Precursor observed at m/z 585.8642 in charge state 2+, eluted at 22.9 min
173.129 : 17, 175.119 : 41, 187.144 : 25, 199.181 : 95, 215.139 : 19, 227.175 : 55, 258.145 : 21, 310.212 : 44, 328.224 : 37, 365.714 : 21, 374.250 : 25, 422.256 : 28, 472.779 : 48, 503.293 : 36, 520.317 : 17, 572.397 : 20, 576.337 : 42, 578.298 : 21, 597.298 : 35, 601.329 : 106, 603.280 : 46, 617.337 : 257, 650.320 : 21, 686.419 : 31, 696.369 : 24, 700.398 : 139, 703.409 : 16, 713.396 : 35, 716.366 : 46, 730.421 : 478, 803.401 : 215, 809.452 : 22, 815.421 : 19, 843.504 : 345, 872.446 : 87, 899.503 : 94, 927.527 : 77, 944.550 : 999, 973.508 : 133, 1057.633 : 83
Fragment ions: y1 +R = 175.119, y3 +AK = 374.250, y4 +E = 503.293, y5 +N = 617.337, y6 +L = 730.421, y6 2+ = 365.714, y7 +L = 843.504, y7 2+ = 422.256, y8 +T = 944.550, y8 2+ = 472.779, y9 +L = 1057.633, b2 +LL = 227.175, b3 +T = 328.224, y6-NH3 = 713.396, y8-NH3 = 927.527, y9-H2O 2+ = 520.317, b3-H2O = 310.212, a2 = 199.181, internal-LT-CO = 187.144, internal-LT = 215.139
Suggested sequence: LLTLLNEAKR [99%]
Calculated mass: 1169.7132 Da | Bonds covered: 8 of 9 | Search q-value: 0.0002 | Source protein: 3-hydroxyacyl-CoA dehydrogenase (PPAR00522_LOCUS4198, A0A7S0UTE4) | Protein positions: 566-575 | Observed mass: 1169.714 Da | Order not shown by the fragments: A8-K9
Further peaks fit a co-eluting peptide: RLPDDVLIAR, charge 2, m/z 584.35; its peaks: b5 = 597.298, y6 = 686.419, b6 = 696.369, b7 = 809.452

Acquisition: Material from Polytomella sp. SAG 198.80 was analysed. Sample conditions: strain: SAG 198.80; material: cells; medium: HBP medium with butyrate (1 gC/L); time: exponential growth phase. The protease here was trypsin. Tandem mass spectra were obtained on Q Exactive HF.